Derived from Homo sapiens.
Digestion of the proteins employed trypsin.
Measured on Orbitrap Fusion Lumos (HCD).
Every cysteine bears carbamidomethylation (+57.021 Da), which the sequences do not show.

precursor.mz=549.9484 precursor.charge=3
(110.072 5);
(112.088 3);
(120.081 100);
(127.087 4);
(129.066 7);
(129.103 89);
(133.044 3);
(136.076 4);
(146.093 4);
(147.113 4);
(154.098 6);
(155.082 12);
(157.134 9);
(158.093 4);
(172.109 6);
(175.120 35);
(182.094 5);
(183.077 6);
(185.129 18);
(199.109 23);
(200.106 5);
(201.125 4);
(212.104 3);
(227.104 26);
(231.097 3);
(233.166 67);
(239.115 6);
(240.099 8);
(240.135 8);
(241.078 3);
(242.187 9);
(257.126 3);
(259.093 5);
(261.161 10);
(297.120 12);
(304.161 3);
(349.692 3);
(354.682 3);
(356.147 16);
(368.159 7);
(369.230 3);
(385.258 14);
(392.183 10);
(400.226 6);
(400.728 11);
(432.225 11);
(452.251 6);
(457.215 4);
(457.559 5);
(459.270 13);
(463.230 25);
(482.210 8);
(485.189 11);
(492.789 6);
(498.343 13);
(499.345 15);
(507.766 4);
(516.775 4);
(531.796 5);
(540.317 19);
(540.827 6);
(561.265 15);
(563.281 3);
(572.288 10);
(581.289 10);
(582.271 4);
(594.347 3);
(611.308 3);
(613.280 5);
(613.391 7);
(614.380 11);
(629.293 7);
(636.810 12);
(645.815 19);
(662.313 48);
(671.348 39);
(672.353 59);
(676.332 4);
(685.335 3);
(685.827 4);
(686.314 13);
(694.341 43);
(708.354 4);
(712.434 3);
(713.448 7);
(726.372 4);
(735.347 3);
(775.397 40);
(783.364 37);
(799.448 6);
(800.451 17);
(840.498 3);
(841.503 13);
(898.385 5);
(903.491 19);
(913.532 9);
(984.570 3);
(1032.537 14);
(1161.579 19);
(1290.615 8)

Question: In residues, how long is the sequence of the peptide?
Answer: Length: 13 residues.

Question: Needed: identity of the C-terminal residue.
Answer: Arginine [R].

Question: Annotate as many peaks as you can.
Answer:
mz,ion
175.120,y1
304.161,y2
432.225,y3
561.265,y4
662.313,y5
775.397,y6
903.491,y7
452.251,y7^2
1032.537,y8
516.775,y8^2
1161.579,y9
581.289,y9^2
1290.615,y10
645.815,y10^2
694.341,y11^2
463.230,y11^3
261.161,b2
158.093,y1-NH3
507.766,y8-H2O^2
572.288,y9-H2O^2
636.810,y10-H2O^2
685.335,y11-H2O^2
685.827,y11-NH3^2
233.166,a2
356.147,int(PEE)
485.189,int(PEEE)
726.372,int(PEEEKL)
112.088,immonium R-NH3
120.081,immonium F

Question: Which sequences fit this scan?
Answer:
* FLPEEEKLTEQER (confidence 99%)
Probable second peptide in the scan: QQQVDIPLR, charge 2, m/z 548.81; its peaks: b2 257.126, y3 385.258, y4 498.343, y6 712.434, y7 840.498